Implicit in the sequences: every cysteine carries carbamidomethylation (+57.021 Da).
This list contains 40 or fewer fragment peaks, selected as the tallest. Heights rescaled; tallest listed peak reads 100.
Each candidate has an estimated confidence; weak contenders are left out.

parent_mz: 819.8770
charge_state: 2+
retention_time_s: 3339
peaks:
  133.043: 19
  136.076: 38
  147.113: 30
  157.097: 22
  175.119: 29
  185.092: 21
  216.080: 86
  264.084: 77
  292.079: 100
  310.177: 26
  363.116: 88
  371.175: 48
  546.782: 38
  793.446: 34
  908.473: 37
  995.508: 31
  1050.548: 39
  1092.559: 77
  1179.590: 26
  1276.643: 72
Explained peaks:
133.043 → a1
136.076 → immonium Y
147.113 → y1
157.097 → int. PS-CO
185.092 → int. PS
264.084 → a2
292.079 → b2
310.177 → y2
363.116 → b3
546.782 → y10(2+)
793.446 → y7
908.473 → y8
995.508 → y9
1092.559 → y10
1179.590 → y11
1276.643 → y12
Candidate: CMAPSPSN(+0.98)GAELLYK (0.99)
Molecular formula: C70H111N17O24S2
Theoretical neutral mass: 1637.7429 Da
Error: -2.1 ppm
Matched intensity: 79%
Bond coverage: 9 of 14
Protein's organism: Homo sapiens

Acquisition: Organism: Homo sapiens. Sample details: clinical group: histologically normal; time: adult; material: frontal cortex; extract: basic reversed-phase peptide fractionation; method: basic reversed-phase fractionation, LTQ Orbitrap Elite; fraction: 03. Peptides were fragmented with HCD.